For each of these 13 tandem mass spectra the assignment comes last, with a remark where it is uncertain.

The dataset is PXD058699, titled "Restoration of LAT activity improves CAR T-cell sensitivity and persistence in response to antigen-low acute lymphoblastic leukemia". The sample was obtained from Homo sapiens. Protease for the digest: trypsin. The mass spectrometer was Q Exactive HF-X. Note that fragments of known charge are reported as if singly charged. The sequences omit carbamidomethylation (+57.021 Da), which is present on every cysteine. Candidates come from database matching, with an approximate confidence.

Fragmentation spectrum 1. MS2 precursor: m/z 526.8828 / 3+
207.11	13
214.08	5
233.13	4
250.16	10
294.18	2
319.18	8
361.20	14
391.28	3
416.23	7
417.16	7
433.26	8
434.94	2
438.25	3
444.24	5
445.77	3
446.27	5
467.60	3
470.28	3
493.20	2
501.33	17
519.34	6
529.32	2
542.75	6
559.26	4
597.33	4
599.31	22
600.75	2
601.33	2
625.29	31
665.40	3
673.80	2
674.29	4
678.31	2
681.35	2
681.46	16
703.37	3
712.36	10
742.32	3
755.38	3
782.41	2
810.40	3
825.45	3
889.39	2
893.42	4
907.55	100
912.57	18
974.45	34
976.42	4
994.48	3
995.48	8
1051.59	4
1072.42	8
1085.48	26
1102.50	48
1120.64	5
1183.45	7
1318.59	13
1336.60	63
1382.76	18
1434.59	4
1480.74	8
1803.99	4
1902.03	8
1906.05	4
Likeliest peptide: GSSFQSGRDDT[Phospho]WR
Estimated probability: 99%
Explained peaks:
214.08	b3-H2O
361.20	y2
444.24	y3-H3PO4
493.20	y7^2+
559.26	y4-H3PO4
600.75	y9^2+
625.29	y10-H3PO4^2+
674.29	y10^2+
974.45	y8-H3PO4
1072.42	y8
1102.50	y9-H3PO4
1183.45	y9-NH3
1336.60	y11-H3PO4
1434.59	y11

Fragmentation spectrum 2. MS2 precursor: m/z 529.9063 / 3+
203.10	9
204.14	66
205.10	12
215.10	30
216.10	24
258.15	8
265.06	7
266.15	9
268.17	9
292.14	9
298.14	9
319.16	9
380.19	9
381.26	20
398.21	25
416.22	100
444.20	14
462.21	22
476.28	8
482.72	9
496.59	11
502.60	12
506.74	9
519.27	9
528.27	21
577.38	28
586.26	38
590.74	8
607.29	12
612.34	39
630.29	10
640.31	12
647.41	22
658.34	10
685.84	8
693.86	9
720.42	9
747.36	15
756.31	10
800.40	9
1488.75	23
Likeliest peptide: DVTTPGHST[Phospho]PVPDGK
Estimated probability: 70%
Other candidates: DVTTPGHS[Phospho]TPVPDGK, probability 25%
The fragments leave the site open.
Explained peaks (first sequence):
203.10	internal TT
204.14	y2
215.10	b2
258.15	y5^2+
292.14	internal PGH
298.14	b3-H2O
319.16	y3
398.21	y4-H2O
416.22	y4
586.26	y11^2+
612.34	y6

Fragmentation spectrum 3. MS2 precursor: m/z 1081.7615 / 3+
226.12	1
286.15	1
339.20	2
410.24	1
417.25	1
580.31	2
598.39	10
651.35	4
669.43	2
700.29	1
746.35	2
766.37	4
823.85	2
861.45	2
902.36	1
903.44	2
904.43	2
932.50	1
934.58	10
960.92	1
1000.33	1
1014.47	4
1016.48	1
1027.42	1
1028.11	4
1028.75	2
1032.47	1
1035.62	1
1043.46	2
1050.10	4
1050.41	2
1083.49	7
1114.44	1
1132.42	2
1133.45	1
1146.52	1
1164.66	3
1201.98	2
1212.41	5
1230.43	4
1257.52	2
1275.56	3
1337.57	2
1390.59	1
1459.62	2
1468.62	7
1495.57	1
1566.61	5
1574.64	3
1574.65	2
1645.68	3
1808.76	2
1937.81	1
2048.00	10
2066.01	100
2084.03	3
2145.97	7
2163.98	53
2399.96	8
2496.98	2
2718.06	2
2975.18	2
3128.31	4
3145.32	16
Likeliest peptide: GLKEGM[Oxidation]NPSYDEYADS[Phospho]DEDQHDAYLER
Estimated probability: 99%
Explained peaks:
286.15	y2-H2O
410.24	b4-H2O
417.25	y3
580.31	y4
651.35	y5
746.35	b7
766.37	y6
1014.47	y8-NH3
1146.52	y9
1275.56	y10
1337.57	b12
1390.59	y11
1459.62	y12-H3PO4
1574.64	y13-H3PO4
1645.68	y14-H3PO4
2399.96	y20-H3PO4
2718.06	y23-H3PO4
2975.18	y25-H3PO4

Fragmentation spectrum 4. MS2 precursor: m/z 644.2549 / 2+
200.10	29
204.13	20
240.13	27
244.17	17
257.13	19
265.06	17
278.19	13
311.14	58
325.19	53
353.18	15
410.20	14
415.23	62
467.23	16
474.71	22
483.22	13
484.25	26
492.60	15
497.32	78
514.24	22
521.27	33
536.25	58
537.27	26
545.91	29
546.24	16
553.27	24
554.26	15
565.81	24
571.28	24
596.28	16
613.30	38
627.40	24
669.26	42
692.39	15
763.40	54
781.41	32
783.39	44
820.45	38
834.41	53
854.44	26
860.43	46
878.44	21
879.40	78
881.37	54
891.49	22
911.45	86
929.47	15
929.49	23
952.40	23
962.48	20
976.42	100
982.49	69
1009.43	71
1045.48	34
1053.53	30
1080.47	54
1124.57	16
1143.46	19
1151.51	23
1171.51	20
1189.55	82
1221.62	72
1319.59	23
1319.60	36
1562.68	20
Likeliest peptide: SGPS[Phospho]PLSS[Phospho]PNGK
Estimated probability: 95%
Explained peaks:
204.13	y2
311.14	b4-H3PO4
415.23	y4
474.71	y9-H3PO4^2+
484.25	y5-H3PO4
521.27	b6-H3PO4
571.28	y6-H3PO4
669.26	y6
879.40	y8
1045.48	y10-H3PO4
1143.46	y10

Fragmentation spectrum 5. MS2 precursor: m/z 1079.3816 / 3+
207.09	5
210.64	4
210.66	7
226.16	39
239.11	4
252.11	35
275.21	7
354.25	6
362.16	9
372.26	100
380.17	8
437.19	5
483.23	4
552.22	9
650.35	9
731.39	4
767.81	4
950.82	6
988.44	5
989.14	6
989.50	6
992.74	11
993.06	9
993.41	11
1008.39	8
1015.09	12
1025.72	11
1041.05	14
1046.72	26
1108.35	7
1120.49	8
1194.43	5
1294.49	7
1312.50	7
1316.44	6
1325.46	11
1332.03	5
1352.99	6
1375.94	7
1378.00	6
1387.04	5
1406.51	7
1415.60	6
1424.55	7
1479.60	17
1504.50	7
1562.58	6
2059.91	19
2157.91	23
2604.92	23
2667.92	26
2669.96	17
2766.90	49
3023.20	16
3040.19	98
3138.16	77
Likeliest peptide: HNQGDS[Phospho]DDDVEETHPM[Oxidation]DGNDS[Phospho]DYDPKK
Estimated probability: 80%
Other candidates: HNQGDSDDDVEET[Phospho]HPM[Oxidation]DGNDS[Phospho]DYDPKK, probability 5%
The fragments leave the site open.
Explained peaks (first sequence):
252.11	b2
275.21	y2
354.25	y3-H2O
362.16	b3-H2O
372.26	y3
380.17	b3
437.19	b4
552.22	b5
650.35	y5
1046.72	precursor-H3PO4^3+
1120.49	y10-H3PO4
1194.43	b11-H3PO4
1424.55	b13-H3PO4
1479.60	y13-H3PO4
1504.50	b13-H2O
2667.92	y22-NH3
2766.90	b24-H3PO4

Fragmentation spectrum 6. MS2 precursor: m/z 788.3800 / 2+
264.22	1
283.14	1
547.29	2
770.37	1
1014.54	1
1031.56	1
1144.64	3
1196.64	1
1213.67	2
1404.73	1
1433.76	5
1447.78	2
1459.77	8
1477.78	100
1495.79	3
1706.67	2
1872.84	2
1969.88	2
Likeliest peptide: TYS[Phospho]LGSALRPSTSR
Estimated probability: 55%
Other candidates: T[Phospho]YSLGSALRPSTSR, probability 20%; TY[Phospho]SLGSALRPSTSR, probability 10%
The fragments leave the site open.
Explained peaks (first sequence):
547.29	y5
1014.54	y10-NH3
1031.56	y10
1144.64	y11
1213.67	y12-H3PO4

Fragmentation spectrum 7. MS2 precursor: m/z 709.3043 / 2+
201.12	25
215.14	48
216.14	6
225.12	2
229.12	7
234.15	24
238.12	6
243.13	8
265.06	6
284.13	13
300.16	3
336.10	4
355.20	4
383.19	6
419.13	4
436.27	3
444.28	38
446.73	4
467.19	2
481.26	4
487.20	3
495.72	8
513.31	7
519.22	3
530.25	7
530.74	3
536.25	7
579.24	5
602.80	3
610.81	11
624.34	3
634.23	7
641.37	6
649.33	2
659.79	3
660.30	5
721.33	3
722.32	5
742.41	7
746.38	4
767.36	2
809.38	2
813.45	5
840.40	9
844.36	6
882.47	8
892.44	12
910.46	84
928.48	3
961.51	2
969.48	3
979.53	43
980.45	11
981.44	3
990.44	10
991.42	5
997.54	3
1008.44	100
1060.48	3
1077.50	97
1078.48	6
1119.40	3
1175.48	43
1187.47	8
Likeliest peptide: EIPS[Phospho]ATQS[Phospho]PISK
Estimated probability: 99%
Explained peaks:
201.12	internal IS
215.14	a2
216.14	y2-H2O
225.12	b2-H2O
234.15	y2
243.13	b2
265.06	internal PS[Phospho]
336.10	internal PS[Phospho]A
444.28	y4
513.31	y5-H3PO4
579.24	y10-H2O^2+
641.37	y6-H3PO4
721.33	y6-H2O
722.32	y6-NH3
742.41	y7-H3PO4
813.45	y8-H3PO4
980.45	y9-H3PO4
1077.50	y10-H3PO4
1175.48	y10

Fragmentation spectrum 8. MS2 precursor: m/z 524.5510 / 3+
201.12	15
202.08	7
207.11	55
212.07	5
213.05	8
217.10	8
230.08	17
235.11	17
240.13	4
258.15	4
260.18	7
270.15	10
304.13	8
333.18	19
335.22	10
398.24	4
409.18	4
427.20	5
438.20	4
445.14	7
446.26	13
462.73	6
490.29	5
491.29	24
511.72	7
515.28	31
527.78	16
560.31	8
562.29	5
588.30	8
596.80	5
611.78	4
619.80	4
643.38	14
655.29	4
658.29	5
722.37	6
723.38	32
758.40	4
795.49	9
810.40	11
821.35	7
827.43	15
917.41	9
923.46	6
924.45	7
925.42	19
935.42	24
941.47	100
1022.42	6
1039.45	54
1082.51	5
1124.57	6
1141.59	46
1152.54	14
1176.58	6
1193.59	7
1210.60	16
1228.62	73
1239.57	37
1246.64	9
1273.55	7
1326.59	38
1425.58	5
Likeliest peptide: FSSINS[Phospho]DKS[Phospho]LGEK
Estimated probability: 95%
Explained peaks:
207.11	a2
217.10	b2-H2O
235.11	b2
258.15	y2-H2O
304.13	b3-H2O
333.18	y3
409.18	internal KS[Phospho]L
446.26	y4
515.28	y5-H3PO4
643.38	y6-H3PO4
758.40	y7-H3PO4
925.42	y8-H3PO4
1039.45	y9-H3PO4
1152.54	y10-H3PO4
1239.57	y11-H3PO4
1326.59	y12-H3PO4

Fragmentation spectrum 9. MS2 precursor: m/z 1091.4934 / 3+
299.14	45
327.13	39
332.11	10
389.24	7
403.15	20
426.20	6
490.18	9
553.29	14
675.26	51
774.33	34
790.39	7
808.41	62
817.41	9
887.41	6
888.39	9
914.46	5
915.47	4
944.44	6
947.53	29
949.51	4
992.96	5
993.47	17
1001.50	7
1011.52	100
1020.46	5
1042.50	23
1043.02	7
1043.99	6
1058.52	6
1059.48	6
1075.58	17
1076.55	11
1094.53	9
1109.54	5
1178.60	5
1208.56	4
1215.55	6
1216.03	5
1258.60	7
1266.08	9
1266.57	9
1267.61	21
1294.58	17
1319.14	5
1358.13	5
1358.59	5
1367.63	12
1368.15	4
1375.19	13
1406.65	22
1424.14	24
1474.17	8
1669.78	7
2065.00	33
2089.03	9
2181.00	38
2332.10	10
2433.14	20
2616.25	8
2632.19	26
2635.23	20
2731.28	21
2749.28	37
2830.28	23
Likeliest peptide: YYVNTTTNETTWERPSSS[Phospho]PGIPASPGSHR
Estimated probability: 60%
Other candidates: YYVNTTTNETTWERPSS[Phospho]SPGIPASPGSHR, probability 15%; YYVNTTTNETTWERPS[Phospho]SSPGIPASPGSHR, probability 10%
The fragments leave the site open.
Explained peaks (first sequence):
299.14	a2
327.13	b2
426.20	b3
553.29	y5
790.39	y8-H2O
808.41	y8
992.96	y18^2+
1075.58	y11
1109.54	y21-H3PO4^2+
1215.55	y22^2+
1266.08	y23^2+
1267.61	y24-H3PO4^2+
1358.13	y25-H2O^2+
1424.14	y26^2+
1669.78	y16
2089.03	y20-H3PO4
2332.10	y22-H3PO4
2433.14	y23-H3PO4
2632.19	y24
2635.23	y25-H3PO4
2749.28	y26-H3PO4
2830.28	y26-NH3

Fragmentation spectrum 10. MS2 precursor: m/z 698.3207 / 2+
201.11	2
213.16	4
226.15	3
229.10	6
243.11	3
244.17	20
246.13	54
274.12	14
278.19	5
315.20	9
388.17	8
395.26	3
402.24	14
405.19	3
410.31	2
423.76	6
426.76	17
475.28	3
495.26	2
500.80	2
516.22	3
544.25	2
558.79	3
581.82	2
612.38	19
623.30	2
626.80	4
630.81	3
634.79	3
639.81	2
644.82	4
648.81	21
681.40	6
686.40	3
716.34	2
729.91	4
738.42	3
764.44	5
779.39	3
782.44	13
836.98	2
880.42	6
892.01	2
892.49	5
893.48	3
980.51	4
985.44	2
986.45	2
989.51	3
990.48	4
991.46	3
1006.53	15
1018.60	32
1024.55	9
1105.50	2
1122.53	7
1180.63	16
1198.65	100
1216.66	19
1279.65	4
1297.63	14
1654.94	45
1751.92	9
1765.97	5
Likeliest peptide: CLNQTS[Phospho]PISAPK
Estimated probability: 90%
Other candidates: CLNQT[Phospho]SPISAPK, probability 5%
The fragments leave the site open.
Explained peaks (first sequence):
226.15	y2-H2O
244.17	y2
246.13	a2
274.12	b2
315.20	y3
388.17	b3
402.24	y4
516.22	b4
612.38	y6
681.40	y7-H3PO4
782.44	y8-H3PO4
880.42	y8
991.46	y9-NH3
1024.55	y10-H3PO4
1105.50	y10-NH3
1122.53	y10

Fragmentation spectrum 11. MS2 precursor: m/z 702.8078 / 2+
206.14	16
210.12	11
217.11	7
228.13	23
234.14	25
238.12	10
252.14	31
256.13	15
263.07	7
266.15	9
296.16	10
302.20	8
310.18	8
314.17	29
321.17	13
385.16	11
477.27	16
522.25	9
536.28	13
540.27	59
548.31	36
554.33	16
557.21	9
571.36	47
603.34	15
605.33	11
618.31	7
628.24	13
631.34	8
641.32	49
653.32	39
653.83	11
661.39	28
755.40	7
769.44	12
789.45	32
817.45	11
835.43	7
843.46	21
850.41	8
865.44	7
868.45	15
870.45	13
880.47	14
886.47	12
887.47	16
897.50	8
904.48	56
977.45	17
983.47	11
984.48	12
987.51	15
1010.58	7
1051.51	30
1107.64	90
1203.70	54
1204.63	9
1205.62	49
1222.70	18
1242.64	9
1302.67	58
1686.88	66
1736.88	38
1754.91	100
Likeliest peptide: SS[Phospho]VM[Oxidation]DGAIASGVSK
Estimated probability: 45%
Other candidates: S[Phospho]SVM[Oxidation]DGAIASGVSK, probability 45%
The fragments leave the site open.
Explained peaks (first sequence):
256.13	b3-H3PO4
477.27	y5
548.31	y6
661.39	y7
789.45	y9
886.47	y10-H2O
904.48	y10
987.51	y11-CH4SO
1051.51	y11

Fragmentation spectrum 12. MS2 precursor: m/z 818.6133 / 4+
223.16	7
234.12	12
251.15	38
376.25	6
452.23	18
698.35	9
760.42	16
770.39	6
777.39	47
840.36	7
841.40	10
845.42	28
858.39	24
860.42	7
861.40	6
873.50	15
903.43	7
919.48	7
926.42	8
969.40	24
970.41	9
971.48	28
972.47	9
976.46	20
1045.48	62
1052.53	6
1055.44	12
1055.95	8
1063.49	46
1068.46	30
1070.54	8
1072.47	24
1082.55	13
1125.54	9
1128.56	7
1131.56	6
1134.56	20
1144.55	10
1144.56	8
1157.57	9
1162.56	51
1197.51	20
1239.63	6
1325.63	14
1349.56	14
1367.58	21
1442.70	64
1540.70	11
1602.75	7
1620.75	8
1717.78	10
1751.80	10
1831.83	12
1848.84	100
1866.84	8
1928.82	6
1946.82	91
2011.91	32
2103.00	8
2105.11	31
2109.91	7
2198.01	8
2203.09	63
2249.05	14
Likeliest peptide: LRPEDSFMSVYPMQTEHHQT[Phospho]PLDYNR
Estimated probability: 95%
Other candidates: LRPEDSFMSVYPMQT[Phospho]EHHQTPLDYNR, probability 5%
The fragments leave the site open.
Explained peaks (first sequence):
452.23	y3
698.35	b6
777.39	y6
841.40	b14^2+
845.42	b7
976.46	b8
1045.48	b9-H2O
1063.49	b9
1068.46	y8-H2O
1125.54	y9-H3PO4
1134.56	a10
1144.55	b10-H2O
1162.56	b10
1325.63	b11
1620.75	y13-H3PO4
1751.80	y14-H3PO4
1848.84	y15-H3PO4
1928.82	y15-H2O
1946.82	y15
2011.91	y16-H3PO4
2109.91	y16
2198.01	y18-H3PO4

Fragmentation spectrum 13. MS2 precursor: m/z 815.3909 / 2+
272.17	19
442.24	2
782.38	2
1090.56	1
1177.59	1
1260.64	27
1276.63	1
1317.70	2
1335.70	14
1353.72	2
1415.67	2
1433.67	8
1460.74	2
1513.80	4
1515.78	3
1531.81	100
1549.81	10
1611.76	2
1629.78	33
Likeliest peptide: VRGEGPGEAGGPLT[Phospho]PR
Estimated probability: 90%
Explained peaks:
272.17	y2
442.24	b4
782.38	b8
1090.56	y12-H3PO4
1177.59	b13
1260.64	b14-H3PO4
1276.63	y14-H3PO4
1629.78	precursor